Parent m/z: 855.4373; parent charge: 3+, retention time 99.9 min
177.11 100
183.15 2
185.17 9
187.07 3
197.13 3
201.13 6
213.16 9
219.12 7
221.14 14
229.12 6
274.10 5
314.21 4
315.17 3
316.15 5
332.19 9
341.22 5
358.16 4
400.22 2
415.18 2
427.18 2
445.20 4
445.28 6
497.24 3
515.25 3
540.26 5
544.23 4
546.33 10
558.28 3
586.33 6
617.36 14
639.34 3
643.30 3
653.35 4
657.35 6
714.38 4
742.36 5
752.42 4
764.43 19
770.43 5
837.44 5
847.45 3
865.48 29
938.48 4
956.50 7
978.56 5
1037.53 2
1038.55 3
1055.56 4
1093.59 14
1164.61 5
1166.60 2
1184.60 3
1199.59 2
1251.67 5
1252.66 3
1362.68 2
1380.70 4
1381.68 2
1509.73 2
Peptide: LVTVDEIGEVEESADITFATLNAK
Est. probability: 99%
Other contenders: none
Formula: C112H182N26O42
Theoretical neutral mass: 2563.2905 Da
Error: -0.2 ppm
Explained intensity: 54%
Backbone bonds with an ion: 17 of 23
Residues whose order the peaks leave open: L1-V2, V4-E6, G8-E9, N22-K24
Fragment annotation:
mz,ion
865.48,y8
764.43,y7
617.36,y6
1093.59,y10
546.33,y5
185.17,a2
213.16,b2
332.19,y3
956.50,b9
229.12,EV internal
445.28,y4
201.13,y2-17
657.35,b6
1251.67,y12
978.56,y9
770.43,b7
1164.61,y11
274.10,SAD internal
316.15,TVD internal
1055.56,b10
358.16,DEI internal
938.48,b9-18
1380.70,y13
752.42,b7-18
314.21,b3
445.20,TVDE internal
187.07,GE internal
639.34,b6-18
315.17,y3-17
1184.60,b11
415.18,DEIG internal
1509.73,y14
1166.60,b11-18
1362.68,y13-18
400.22,ATLN internal

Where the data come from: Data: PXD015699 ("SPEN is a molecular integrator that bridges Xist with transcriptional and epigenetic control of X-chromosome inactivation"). Origin (species): Mus musculus. Sample details: material: nuclear extract; extract: GFP-trap immunoprecipitate. Proteolysis: trypsin. MS instrument: Q Exactive HF-X | fragmentation: HCD.